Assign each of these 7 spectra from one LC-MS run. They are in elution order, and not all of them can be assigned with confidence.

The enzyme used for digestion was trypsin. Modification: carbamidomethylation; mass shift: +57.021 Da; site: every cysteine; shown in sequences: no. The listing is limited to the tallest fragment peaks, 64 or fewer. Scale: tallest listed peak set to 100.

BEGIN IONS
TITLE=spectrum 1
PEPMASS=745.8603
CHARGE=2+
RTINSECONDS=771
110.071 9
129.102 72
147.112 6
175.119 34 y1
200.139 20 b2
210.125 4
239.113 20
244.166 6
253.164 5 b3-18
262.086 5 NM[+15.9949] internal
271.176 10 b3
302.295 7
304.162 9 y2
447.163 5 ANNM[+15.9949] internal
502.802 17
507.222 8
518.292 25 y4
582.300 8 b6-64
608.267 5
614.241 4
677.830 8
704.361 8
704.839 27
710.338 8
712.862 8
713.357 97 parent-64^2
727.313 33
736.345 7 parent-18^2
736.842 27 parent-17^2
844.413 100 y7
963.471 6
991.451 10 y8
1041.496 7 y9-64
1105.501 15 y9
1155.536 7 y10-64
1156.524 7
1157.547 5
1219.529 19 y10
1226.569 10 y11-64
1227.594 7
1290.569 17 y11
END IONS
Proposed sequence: AKANNM[+15.9949]PNDTIER picked at isotope +1
Reliability: secure
Other candidates: none
Share of listed intensity explained: 61%
Order not fixed by the main ion series: A1-K2, P7-D9, T10-I11

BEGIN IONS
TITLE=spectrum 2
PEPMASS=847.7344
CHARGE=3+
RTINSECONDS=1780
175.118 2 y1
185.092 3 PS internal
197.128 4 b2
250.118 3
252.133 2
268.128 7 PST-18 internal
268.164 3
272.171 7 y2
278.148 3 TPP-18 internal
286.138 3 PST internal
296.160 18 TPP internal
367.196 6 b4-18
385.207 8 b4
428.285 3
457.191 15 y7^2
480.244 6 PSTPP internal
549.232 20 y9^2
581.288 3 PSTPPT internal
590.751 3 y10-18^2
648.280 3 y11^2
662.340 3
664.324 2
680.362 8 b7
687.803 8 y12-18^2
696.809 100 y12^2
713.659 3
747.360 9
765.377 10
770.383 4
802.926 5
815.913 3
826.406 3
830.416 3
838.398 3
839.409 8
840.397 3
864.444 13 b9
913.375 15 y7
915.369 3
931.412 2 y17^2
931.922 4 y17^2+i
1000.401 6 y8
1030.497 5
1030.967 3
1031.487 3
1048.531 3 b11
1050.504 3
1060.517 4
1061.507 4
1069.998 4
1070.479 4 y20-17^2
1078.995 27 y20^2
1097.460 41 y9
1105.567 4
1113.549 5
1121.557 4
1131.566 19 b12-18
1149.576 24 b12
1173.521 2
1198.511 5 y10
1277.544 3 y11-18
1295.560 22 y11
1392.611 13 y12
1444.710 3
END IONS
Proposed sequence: VPSTPPTPSPSTPPTPSPSCCHPR
Reliability: secure
Other candidates: none
Share of listed intensity explained: 78%
Peptide ends: one end was not made by the enzyme
Order not fixed by the main ion series: V1-P2, S3-T4, P5-T7, P8-S9, P10-S11, P18-H22

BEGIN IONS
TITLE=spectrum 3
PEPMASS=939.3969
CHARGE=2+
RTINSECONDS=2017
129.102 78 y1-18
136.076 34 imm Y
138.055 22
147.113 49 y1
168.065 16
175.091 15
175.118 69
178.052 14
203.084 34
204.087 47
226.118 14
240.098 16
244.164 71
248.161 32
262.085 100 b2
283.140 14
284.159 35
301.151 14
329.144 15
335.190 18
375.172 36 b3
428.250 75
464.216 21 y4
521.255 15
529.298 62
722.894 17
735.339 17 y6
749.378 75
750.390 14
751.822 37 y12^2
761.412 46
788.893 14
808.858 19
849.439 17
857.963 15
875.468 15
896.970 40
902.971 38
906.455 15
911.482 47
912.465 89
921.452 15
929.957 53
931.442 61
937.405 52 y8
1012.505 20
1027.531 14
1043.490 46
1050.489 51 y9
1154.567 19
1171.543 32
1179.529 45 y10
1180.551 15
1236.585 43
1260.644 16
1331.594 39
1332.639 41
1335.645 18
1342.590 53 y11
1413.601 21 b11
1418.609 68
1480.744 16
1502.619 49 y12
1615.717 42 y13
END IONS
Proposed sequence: TCLCYEISDRDGMEK picked at isotope +1
Reliability: secure
Other candidates: none
Share of listed intensity explained: 30%
Order not fixed by the main ion series: T1-C2, S8-D9, R10-D11, G12-E14

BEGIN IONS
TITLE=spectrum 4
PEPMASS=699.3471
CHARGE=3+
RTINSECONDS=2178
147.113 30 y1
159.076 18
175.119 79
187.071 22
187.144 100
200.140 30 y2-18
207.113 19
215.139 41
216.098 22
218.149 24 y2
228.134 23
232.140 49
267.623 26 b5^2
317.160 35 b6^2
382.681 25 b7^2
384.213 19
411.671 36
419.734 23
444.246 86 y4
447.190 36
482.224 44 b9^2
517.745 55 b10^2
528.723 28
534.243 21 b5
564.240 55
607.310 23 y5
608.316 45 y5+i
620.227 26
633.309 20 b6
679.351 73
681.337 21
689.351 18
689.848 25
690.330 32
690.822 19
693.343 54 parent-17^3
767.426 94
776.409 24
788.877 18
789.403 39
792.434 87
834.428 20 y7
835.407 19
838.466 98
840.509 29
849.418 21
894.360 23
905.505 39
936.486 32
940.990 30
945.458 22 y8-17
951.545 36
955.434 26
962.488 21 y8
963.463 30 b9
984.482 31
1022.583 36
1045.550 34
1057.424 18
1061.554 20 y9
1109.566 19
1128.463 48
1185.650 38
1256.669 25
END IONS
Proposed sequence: HTASHVMAQAVQNLYPEAK picked at isotope +1
Reliability: favoured
Other candidates: HTASHVMAQAVQN[+0.9840]LYPEAK [outside chance]
The 1 Da shift has two readings: isotope or deamidation.

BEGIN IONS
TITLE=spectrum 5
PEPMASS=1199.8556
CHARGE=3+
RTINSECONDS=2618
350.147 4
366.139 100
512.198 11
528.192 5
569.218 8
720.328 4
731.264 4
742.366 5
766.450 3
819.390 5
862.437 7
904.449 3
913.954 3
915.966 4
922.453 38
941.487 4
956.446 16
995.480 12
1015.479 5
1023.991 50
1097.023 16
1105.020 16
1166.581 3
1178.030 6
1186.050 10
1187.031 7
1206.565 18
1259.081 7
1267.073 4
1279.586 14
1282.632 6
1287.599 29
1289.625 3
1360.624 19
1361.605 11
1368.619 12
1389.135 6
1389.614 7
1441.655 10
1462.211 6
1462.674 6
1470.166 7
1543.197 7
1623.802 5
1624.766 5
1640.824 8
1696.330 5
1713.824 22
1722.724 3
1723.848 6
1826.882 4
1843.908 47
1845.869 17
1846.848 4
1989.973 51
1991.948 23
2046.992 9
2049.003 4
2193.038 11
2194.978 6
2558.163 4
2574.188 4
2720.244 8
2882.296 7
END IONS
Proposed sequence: no confident match

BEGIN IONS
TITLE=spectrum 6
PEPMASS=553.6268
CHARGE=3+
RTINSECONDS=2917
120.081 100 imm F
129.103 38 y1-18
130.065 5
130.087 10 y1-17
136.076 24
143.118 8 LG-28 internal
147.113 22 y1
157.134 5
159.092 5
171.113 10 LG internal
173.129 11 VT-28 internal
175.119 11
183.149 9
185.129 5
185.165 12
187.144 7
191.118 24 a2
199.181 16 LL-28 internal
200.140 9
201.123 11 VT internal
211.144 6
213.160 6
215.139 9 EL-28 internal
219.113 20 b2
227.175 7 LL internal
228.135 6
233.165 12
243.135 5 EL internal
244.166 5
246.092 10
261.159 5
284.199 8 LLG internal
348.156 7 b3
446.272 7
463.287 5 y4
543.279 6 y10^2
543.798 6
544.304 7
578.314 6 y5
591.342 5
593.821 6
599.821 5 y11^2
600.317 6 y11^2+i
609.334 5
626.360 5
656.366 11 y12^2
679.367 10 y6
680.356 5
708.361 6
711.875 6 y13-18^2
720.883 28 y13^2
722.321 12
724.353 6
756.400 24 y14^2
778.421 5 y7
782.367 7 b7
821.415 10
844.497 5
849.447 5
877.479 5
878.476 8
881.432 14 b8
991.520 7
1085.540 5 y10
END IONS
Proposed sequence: FAELLGEVVTDSTKK + a sodium ion in place of a proton (+21.982 Da) (site open)
Reliability: probable
Other candidates: none

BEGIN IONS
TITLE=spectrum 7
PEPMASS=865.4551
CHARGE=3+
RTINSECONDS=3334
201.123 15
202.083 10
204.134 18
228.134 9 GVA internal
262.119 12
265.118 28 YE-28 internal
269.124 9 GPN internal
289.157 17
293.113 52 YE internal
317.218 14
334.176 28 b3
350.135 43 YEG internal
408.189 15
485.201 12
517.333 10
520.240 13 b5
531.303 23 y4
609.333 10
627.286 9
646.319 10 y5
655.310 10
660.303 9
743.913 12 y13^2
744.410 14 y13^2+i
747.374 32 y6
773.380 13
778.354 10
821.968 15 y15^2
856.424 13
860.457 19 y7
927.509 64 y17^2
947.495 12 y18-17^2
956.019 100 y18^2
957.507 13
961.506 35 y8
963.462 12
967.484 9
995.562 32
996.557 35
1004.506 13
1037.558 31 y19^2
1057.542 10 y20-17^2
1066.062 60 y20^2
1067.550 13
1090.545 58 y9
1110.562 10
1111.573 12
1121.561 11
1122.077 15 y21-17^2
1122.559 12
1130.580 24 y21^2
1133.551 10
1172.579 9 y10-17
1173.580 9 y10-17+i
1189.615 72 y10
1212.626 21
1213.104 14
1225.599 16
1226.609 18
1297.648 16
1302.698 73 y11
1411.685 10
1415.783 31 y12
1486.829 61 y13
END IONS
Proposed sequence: AVYEGYGPNGVAIIVETLTDNKNR picked at isotope +1
Reliability: probable
Other candidates: none
Share of listed intensity explained: 67%
Order not fixed by the main ion series: A1-Y3, P8-N9, G10-V11, N21-R24